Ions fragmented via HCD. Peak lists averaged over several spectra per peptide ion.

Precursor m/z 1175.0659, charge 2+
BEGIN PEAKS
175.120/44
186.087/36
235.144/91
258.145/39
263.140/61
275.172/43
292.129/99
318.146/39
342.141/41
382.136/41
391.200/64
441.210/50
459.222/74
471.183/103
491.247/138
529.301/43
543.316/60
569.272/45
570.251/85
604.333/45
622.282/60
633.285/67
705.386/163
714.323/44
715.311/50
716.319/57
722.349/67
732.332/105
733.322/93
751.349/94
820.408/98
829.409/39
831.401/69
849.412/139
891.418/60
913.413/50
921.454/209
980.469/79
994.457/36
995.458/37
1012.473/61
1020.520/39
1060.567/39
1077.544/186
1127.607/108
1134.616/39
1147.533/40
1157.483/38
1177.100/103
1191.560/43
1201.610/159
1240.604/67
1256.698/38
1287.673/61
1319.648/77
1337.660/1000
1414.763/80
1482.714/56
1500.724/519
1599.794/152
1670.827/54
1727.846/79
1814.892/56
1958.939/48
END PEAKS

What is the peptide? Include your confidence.
- VYQGSSGAVYPYGVTDTLSEQK: 0.99

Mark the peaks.
y(2) +QK: 275.172
y(4) +SE: 491.247
y(5) +L: 604.333
y(6) +T: 705.386
y(7) +D: 820.408
y(8) +T: 921.454
y(9) +V: 1020.520
y(10) +G: 1077.544
y(11) +Y: 1240.604
y(12) +P: 1337.660
y(13) +Y: 1500.724
y(14) +V: 1599.794
y(15) +A: 1670.827
y(16) +G: 1727.846
y(17) +S: 1814.892
y(19) +GS: 1958.939
b(2) +VY: 263.140
b(3) +Q: 391.200
b(6) +GSS: 622.282
b(9) +GAV: 849.412
b(10) +Y: 1012.473
y(2)-NH3: 258.145
y(12)-H2O: 1319.648
y(13)-H2O: 1482.714
b(8)-H2O: 732.332
b(8)-NH3: 733.322
b(9)-H2O: 831.401
b(10)-H2O: 994.457
b(10)-NH3: 995.458
a(2): 235.144
int QG: 186.087
int YQ: 292.129
int PYG: 318.146
int PYGVTD: 633.285

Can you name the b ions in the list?
b2, b3, b6, b9 and b10.

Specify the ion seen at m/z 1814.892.
That peak, m/z 1814.892, is y(17): the last 17 residues (SGAVYPYGVTDTLSEQK), charge 1+.

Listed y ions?
y2, y4, y5, y6, y7, y8, y9, y10, y11, y12, y13, y14, y15, y16, y17 and y19.